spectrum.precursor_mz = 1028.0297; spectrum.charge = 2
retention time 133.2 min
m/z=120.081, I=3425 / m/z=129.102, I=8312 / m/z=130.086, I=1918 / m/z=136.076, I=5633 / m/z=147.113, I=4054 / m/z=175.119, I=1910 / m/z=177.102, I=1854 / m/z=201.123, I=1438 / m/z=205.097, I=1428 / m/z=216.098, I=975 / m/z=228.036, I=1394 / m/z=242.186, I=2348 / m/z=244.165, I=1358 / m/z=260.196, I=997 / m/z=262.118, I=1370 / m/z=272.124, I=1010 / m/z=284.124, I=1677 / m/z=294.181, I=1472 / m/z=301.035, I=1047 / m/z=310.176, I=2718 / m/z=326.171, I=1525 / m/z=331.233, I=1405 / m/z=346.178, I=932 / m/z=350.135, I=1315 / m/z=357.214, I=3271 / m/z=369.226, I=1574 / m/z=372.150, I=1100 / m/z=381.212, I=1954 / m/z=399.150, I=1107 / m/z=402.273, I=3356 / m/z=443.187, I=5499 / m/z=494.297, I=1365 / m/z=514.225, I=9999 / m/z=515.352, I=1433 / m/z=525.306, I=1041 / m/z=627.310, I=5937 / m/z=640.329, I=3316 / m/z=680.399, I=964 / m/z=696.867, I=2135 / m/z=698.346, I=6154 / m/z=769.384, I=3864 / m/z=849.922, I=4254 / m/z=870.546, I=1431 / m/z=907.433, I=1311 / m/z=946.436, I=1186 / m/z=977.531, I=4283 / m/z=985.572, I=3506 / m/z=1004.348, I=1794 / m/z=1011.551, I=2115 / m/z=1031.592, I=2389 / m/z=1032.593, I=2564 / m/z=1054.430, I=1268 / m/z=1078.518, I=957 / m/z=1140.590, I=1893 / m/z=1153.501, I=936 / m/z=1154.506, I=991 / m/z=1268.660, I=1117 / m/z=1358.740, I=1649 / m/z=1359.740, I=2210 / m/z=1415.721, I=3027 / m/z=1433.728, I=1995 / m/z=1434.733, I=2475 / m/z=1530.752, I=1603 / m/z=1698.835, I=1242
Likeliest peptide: LKDPAN[Deamidated]FQYPAESVLAYK
Confidence: high, 99%
Mods: deamidation on N6 | Precursor error: +4.3 ppm | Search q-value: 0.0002 | Protein: NAD(P)H dehydrogenase [quinone] 1 (NQO1, P15559) | Taxon: Homo sapiens | Precursor neutral mass: 2054.045 Da
Peak annotations: 120.081 = imm(F); 129.102 = y1-H2O; 130.086 = y1-NH3; 136.076 = imm(Y); 147.113 = y1; 242.186 = b2; 284.124 = int DPA; 310.176 = y2; 357.214 = b3; 381.212 = y3; 399.150 = int DPAN[Deamidated]; 494.297 = y4; 525.306 = b5; 640.329 = b6; 680.399 = y6; 769.384 = b7-H2O; 849.922 = y15²⁺; 907.433 = y16²⁺; 977.531 = y9; 1078.518 = b9; 1140.590 = y10; 1268.660 = y11; 1415.721 = y12; 1530.752 = y13; 1698.835 = y15

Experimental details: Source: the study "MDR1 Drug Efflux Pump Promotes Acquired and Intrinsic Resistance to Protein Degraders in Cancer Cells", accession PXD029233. Source species: Homo sapiens. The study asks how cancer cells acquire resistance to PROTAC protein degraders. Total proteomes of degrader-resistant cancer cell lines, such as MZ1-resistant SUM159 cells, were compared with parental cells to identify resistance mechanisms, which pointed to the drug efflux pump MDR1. Conditions of this sample: strain: SUM159; material: cancer cells; resistance: MZ1-resistant; extract: total proteome. The proteins had been digested by trypsin. MS/MS fragmentation: HCD.